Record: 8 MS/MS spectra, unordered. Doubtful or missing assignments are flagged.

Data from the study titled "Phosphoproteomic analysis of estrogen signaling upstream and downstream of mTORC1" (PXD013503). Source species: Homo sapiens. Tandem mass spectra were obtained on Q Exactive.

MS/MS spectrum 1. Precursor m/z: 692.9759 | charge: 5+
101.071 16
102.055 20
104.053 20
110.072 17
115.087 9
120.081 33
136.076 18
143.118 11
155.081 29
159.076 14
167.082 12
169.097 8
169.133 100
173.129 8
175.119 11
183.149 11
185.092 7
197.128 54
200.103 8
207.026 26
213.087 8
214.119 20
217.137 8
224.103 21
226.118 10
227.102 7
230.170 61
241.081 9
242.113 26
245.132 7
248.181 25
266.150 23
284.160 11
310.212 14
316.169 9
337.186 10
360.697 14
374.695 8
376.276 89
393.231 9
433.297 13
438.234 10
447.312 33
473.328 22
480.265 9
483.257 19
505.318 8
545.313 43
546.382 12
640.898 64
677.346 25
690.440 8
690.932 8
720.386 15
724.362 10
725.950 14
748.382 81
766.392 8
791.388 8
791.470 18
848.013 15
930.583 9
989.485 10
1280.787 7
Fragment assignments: no ion series assigned
Candidate: no peptide assigned

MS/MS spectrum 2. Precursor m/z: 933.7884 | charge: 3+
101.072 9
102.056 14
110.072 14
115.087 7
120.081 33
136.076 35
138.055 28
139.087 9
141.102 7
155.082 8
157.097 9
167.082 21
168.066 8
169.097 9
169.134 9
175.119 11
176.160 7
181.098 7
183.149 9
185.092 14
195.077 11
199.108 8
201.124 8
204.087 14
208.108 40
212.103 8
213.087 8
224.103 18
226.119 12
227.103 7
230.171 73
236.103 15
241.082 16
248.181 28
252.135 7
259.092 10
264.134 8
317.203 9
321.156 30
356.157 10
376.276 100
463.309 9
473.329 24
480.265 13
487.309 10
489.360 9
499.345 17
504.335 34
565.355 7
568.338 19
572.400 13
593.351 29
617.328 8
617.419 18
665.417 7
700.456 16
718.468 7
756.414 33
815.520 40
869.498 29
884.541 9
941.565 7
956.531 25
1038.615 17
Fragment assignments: no ion series assigned
Candidate: no confident match

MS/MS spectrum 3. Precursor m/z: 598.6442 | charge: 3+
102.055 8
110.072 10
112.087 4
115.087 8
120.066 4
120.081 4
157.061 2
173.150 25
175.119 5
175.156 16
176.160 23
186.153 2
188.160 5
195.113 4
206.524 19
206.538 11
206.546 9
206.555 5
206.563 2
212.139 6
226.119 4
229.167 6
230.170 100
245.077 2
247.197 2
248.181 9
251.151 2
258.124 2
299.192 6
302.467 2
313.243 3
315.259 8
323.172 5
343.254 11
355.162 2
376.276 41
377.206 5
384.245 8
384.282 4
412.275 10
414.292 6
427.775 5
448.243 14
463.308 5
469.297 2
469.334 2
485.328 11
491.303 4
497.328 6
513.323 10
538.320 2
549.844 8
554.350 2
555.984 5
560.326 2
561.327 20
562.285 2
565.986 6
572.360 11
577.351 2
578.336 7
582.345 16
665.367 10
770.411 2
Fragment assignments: [(112.09, "Imm-R-17"), (120.08, "Imm-F"), (230.17, "intact tag"), (315.26, "a(1)"), (343.25, "b(1)"), (376.28, "y(1)"), (414.29, "b(2)"), (485.33, "b(3)"), (491.30, "y(2)"), (554.35, "b(4)-18"), (560.33, "y(3)-18"), (565.99, "precursor-98^3+"), (572.36, "b(4)"), (578.34, "y(3)"), (665.37, "y(4)")]
Candidate: [TMT6plex]-IAASSS[Phospho]FRSSDK[TMT6plex], 0.45 or [TMT6plex]-IAASS[Phospho]SFRSSDK[TMT6plex], 0.35 or [TMT6plex]-IAAS[Phospho]SSFRSSDK[TMT6plex], 0.10 or [TMT6plex]-IAASSSFRS[Phospho]SDK[TMT6plex], 0.05
Positional isomers that this scan does not fully resolve.
Organism: Homo sapiens

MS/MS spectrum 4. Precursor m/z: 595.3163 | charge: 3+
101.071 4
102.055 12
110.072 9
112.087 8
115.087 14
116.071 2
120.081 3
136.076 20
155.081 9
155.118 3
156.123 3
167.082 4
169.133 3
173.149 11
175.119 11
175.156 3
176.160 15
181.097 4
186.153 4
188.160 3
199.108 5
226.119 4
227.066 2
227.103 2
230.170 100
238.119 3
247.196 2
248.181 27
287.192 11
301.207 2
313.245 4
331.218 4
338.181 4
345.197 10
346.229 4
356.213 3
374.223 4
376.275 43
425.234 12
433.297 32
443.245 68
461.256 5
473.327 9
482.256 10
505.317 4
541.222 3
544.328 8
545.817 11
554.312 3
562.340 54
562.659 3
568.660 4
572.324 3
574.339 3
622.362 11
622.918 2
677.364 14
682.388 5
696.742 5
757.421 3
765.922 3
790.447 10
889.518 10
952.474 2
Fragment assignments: [(102.06, "Imm-E"), (112.09, "Imm-R-17"), (181.10, "int PT-18"), (199.11, "int PT"), (230.17, "intact tag"), (287.19, "b(1)"), (346.23, "a(2)"), (356.21, "b(2)-18"), (374.22, "b(2)"), (376.28, "y(1)"), (433.30, "y(2)"), (443.25, "b(3)-98"), (541.22, "b(3)"), (544.33, "y(3)-18"), (562.34, "y(3)"), (562.66, "precursor-98^3+"), (622.36, "y(9)^2+"), (677.36, "y(4)"), (682.39, "int PTRVLD"), (790.45, "y(5)"), (889.52, "y(6)")]
Candidate: [TMT6plex]-GSS[Phospho]PTRVLDEGK[TMT6plex], 0.95
Molecular formula: C67[13C]8H129N18[15N]2O27P
Organism: Homo sapiens

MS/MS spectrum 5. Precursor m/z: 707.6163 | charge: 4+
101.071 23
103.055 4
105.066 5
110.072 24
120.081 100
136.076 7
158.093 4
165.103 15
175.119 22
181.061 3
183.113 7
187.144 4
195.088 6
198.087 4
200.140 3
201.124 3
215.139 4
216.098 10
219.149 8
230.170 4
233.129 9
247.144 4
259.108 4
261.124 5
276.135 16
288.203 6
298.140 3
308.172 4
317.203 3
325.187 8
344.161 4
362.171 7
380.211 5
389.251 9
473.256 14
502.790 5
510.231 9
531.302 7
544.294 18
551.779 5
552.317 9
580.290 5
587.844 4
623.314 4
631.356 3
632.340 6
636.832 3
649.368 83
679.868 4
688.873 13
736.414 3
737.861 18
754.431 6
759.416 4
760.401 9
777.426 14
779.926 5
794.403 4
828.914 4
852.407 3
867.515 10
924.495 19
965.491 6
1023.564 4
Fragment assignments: no ion series assigned
Candidate: unknown

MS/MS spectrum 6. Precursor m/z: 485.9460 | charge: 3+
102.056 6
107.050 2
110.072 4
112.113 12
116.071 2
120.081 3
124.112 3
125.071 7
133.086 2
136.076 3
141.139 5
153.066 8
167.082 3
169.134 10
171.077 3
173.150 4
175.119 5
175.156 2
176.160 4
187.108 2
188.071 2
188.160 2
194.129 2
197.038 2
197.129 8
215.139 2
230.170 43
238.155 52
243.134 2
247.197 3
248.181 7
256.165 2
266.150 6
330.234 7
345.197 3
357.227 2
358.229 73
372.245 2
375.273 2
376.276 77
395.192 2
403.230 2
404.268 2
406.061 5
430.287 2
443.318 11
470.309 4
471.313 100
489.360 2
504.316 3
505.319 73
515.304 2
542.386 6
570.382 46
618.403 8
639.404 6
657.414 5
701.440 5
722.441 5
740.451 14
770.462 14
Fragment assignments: [(102.06, "Imm-E"), (187.11, "int VS"), (215.14, "int LE-28"), (230.17, "intact tag"), (243.13, "int LE"), (330.23, "a(1)"), (358.23, "b(1)"), (376.28, "y(1)"), (443.32, "a(2)"), (471.31, "b(2)"), (505.32, "y(2)"), (542.39, "a(3)"), (570.38, "b(3)"), (618.40, "y(3)"), (639.40, "b(4)-18"), (657.41, "b(4)"), (701.44, "y(4)-98"), (740.45, "b(5)-98")]
Candidate: [TMT6plex]-QLVST[Phospho]LEK[TMT6plex], 0.90 or [TMT6plex]-QLVS[Phospho]TLEK[TMT6plex], 0.10
Positional isomers that this scan does not fully resolve.
Molecular formula: C56[13C]8H113N12[15N]2O21P
Organism: Homo sapiens

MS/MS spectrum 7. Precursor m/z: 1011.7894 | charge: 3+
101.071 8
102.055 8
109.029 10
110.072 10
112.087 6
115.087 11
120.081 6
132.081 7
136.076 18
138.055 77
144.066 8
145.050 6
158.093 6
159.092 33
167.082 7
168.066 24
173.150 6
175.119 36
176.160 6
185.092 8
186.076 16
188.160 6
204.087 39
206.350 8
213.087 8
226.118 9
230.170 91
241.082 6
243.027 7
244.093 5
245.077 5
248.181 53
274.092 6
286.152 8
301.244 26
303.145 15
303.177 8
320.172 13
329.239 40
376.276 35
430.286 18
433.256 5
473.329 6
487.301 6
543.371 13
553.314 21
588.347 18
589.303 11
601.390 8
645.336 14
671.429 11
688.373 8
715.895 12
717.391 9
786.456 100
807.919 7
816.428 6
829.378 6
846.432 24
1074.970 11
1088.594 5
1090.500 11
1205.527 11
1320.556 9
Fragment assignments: [(101.07, "Imm-Q"), (102.06, "Imm-E"), (112.09, "Imm-R-17"), (136.08, "Imm-Y"), (158.09, "y(1)-17"), (175.12, "y(1)"), (185.09, "int PD-28"), (213.09, "int PD"), (230.17, "intact tag"), (244.09, "int QD"), (245.08, "int DE"), (286.15, "y(2)-17"), (301.24, "a(1)"), (303.18, "y(2)"), (320.17, "int YR"), (329.24, "b(1)"), (430.29, "b(2)"), (433.26, "int YRL"), (487.30, "y(4)"), (543.37, "b(3)"), (553.31, "b(7)^2+"), (588.35, "y(5)"), (671.43, "b(4)"), (715.90, "b(10)^2+"), (717.39, "y(6)"), (786.46, "b(5)"), (807.92, "b(12)-98^2+"), (846.43, "y(7)"), (1074.97, "y(18)-98^2+"), (1088.59, "b(7)-17"), (1090.50, "y(9)"), (1205.53, "y(10)"), (1320.56, "y(11)")]
Candidate: [TMT6plex]-VTLQDYRLPDS[Phospho]DDDEDEETAIQR with an M+1 precursor, 0.99
Molecular formula: C120[13C]4H196N32[15N]O53P
Organism: Homo sapiens

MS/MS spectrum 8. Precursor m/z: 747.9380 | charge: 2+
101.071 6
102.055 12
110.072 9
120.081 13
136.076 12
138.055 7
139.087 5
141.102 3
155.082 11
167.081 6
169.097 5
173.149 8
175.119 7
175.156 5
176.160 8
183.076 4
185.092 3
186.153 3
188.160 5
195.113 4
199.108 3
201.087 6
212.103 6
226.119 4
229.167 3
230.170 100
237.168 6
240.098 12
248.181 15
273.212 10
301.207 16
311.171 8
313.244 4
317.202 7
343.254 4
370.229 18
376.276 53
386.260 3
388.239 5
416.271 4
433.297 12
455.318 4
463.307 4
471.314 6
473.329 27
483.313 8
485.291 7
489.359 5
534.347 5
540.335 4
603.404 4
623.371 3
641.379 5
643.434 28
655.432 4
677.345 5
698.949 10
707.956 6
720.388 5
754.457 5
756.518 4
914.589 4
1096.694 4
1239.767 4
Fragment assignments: [(230.17, "intact tag"), (273.21, "a(1)"), (301.21, "b(1)"), (370.23, "b(2)-98"), (376.28, "y(1)"), (416.27, "y(2)-17"), (433.30, "y(2)"), (483.31, "b(3)-98"), (540.34, "b(4)-98"), (641.38, "b(5)-98"), (643.43, "y(4)"), (698.95, "precursor-98^2+"), (756.52, "y(5)"), (914.59, "y(7)"), (1096.69, "y(9)-98")]
Candidate: [TMT6plex]-AS[Phospho]LGTLPLGK[TMT6plex], 0.98
Molecular formula: C59[13C]8H118N13[15N]2O20P
Organism: Homo sapiens